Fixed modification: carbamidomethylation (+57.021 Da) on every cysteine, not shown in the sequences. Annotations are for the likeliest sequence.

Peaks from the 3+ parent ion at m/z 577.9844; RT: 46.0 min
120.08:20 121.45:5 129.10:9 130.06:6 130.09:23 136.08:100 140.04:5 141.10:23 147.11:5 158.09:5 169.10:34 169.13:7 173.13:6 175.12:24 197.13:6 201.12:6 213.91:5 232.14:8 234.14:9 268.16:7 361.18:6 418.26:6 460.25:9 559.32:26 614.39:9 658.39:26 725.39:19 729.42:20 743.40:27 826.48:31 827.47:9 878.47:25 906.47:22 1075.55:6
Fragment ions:
136.08: Imm-Y
169.10: int(PA)
826.48: y8
743.40: b7
658.39: y6
559.32: y5
878.47: a8
175.12: y1
141.10: int(PA-CO)
906.47: b8
729.42: y7
725.39: b7-H2O
460.25: y4
232.14: y2
268.16: int(PAV)
361.18: y3
158.09: y1-NH3
Best candidate: RLVAESSYPAVVVEGR, 0.99
Mods: none | Elemental formula: C76H126N22O24 | Calculated mass: 1730.9315 Da | Error: -0.1 ppm | Share of listed intensity explained: 75% | Backbone bonds with an ion: 9 of 15 | Protein match: Cytidylate kinase (cmk, A0AAD3X681) | Location: 131-146 | Stretches of unproven order: R1-S7

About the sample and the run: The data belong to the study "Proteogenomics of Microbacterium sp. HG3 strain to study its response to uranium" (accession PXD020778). The sample comes from Microbacterium sp. Conditions of this sample: strain: HG3. Enzyme used for proteolysis: trypsin. Instrument | Q Exactive HF.